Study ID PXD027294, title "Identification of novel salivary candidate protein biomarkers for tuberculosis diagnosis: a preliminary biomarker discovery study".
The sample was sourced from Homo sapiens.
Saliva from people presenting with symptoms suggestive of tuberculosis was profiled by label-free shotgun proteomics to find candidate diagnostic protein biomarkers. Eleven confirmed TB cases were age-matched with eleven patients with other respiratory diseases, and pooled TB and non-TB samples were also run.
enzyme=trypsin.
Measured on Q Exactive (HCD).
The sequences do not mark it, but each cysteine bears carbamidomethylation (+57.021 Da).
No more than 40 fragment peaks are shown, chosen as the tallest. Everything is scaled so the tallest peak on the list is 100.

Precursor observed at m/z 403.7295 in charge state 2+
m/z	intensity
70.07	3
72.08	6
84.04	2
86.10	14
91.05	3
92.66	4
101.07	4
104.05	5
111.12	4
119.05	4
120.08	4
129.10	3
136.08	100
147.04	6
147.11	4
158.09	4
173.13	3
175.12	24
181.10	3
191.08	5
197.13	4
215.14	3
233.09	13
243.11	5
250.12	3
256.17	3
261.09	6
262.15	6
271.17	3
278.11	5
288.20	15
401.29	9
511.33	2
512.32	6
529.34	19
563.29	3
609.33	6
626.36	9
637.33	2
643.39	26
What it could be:
- GGQYILR	0.85
Modifications: none | Theoretical neutral mass: 805.4446 Da | Share of listed intensity explained: 51% | Protein: Titin (TTN, Q8WZ42) | Position in protein: 24620-24626 | Organism: Homo sapiens | Measured neutral mass: 805.444 Da | Cleavage: one end was not made by the enzyme | Order not fixed by the main ion series: G1-Q3
Marked peaks: 175.12 is y1 +R, 288.20 is y2 +L, 401.29 is y3 +I, 243.11 is b3 +GGQ, 158.09 is y1-NH3, 271.17 is y2-NH3, 84.04 is immonium Q-NH3, 86.10 is immonium L/I, 101.07 is immonium Q, 136.08 is immonium Y